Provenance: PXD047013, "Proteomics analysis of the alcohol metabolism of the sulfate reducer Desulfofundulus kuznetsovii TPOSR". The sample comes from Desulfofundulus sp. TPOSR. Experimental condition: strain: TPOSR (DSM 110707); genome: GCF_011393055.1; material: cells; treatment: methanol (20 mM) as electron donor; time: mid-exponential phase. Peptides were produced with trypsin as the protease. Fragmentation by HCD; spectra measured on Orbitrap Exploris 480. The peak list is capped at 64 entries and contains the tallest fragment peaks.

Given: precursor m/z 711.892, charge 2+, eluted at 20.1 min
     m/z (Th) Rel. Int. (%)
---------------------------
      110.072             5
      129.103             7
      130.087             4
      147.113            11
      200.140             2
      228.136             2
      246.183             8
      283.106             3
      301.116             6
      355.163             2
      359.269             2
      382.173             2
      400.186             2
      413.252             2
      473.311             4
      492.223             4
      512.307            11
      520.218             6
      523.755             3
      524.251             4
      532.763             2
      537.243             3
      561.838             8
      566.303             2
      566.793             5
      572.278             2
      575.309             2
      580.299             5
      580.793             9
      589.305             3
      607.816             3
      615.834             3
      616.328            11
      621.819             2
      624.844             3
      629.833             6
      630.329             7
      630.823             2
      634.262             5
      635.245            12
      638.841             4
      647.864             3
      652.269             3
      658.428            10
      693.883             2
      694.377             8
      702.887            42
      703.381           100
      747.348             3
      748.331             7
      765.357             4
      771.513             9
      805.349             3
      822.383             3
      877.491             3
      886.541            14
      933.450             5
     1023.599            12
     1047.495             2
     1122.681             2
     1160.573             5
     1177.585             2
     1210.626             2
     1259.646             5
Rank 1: QGDVHDIGKNLVK (99%)
Mods: none | Calculated mass: 1421.7627 Da | Explained intensity: 87% | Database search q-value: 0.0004 | Observed mass: 1421.769 Da | Peptide ends: one end was not made by the enzyme
Matched peaks:
110.072 → immonium H
129.103 → y1-18
130.087 → y1-17
147.113 → y1
200.140 → internal NL-28
228.136 → internal NL
246.183 → y2
283.106 → b3-18
301.116 → b3
359.269 → y3
382.173 → b4-18
400.186 → b4
413.252 → internal IGKN
473.311 → y4
512.307 → y9^2+
520.218 → b5-17
523.755 → b10-18^2+
524.251 → b10-17^2+
532.763 → b10^2+
537.243 → b5
561.838 → y10^2+
580.299 → b11-18^2+
580.793 → b11-17^2+
589.305 → b11^2+
629.833 → b12-18^2+
630.329 → b12-17^2+
634.262 → b6-18
635.245 → b6-17
638.841 → b12^2+
647.864 → y12^2+
652.269 → b6
658.428 → y6
702.887 → precursor-18^2+
703.381 → precursor-17^2+
747.348 → b7-18
748.331 → b7-17
765.357 → b7
771.513 → y7
805.349 → b8-17
822.383 → b8
886.541 → y8
933.450 → b9-17
1023.599 → y9
1047.495 → b10-17
1122.681 → y10
1160.573 → b11-17
1259.646 → b12-17